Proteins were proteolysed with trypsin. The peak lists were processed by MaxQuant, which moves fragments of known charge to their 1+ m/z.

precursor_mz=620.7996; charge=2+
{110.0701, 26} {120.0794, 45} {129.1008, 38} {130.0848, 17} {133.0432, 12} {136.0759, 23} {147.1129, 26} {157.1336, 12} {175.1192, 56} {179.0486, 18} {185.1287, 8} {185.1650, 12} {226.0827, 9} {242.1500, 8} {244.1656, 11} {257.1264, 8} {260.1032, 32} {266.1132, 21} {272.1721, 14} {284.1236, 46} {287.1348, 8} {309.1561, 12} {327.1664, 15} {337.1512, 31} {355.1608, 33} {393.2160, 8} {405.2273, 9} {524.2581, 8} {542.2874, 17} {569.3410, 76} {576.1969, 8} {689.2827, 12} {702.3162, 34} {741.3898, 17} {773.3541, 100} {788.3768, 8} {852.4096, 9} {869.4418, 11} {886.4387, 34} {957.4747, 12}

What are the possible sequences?
(-17.03)-QATAIAC(+57.02)HMVR - very high, 99%

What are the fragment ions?
110.0701 immonium H | 133.0432 immonium C(cam) | 157.1336 AI-CO internal | 175.1192 y1 | 185.1287 AI internal | 266.1132 b3-H2O | 284.1236 b3 | 327.1664 a4 | 337.1512 b4-H2O | 355.1608 b4 | 405.2273 y3 | 542.2874 y4 | 702.3162 y5 | 773.3541 y6 | 886.4387 y7 | 957.4747 y8

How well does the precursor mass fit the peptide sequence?
The calculated m/z comes out at 620.7999, for an error of -0.5 ppm.

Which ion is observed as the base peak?
That peak, m/z 773.3541, is y6: the last 6 residues (ACHMVR), charge 1+.

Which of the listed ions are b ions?
b3 and b4.

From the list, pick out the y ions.
y1, y3, y4, y5, y6, y7 and y8.